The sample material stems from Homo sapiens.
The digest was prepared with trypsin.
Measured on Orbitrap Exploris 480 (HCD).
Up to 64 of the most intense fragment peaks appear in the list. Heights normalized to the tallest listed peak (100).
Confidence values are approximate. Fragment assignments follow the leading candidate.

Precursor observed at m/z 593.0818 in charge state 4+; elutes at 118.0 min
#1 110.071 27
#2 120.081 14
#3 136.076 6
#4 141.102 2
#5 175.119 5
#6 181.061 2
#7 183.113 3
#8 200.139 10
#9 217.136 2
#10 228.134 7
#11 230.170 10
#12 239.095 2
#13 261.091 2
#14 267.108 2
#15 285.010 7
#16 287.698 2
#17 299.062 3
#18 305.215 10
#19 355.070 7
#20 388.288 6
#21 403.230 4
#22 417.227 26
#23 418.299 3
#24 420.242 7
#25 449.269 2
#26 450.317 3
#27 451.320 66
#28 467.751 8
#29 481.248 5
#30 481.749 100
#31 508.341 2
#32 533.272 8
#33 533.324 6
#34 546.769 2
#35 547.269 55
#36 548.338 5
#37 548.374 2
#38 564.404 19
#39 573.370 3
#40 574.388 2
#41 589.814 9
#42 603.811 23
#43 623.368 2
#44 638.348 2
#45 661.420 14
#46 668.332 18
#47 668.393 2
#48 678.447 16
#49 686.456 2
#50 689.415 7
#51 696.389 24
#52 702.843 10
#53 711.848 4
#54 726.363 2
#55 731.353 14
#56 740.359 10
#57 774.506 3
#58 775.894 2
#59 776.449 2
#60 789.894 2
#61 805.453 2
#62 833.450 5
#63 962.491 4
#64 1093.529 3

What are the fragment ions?
110.071 is immonium H, 136.076 is immonium Y, 200.139 is internal-IN-CO, 228.134 is internal-IN, 261.091 is internal-EM, 267.108 is internal-HE, 305.215 is cleaved tag, 417.227 is b4(2+), 420.242 is b1, 451.320 is y1, 481.749 is b5(2+), 533.324 is b2, 547.269 is b6(2+), 564.404 is y2, 603.811 is b7(2+), 661.420 is y3-NH3, 668.332 is b8(2+), 668.393 is a3, 678.447 is y3, 696.389 is b3, 702.843 is b9-H2O(2+), 711.848 is b9(2+), 731.353 is b10-H2O(2+), 740.359 is b10(2+), 774.506 is y4-NH3, 789.894 is b11(2+), 805.453 is a4, 833.450 is b4, 962.491 is b5, 1093.529 is b6

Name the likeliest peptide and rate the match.
[TMTpro]-DLYHEMIESGVINLK[TMTpro] (very strong)

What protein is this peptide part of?
ATP synthase F(1) complex subunit beta, mitochondrial (ATP5F1B, P06576), residues 245 to 259.

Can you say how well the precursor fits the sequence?
From the calculated m/z, 593.0812, an error of +1.0 ppm follows.

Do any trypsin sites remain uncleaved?
The peptide contains none.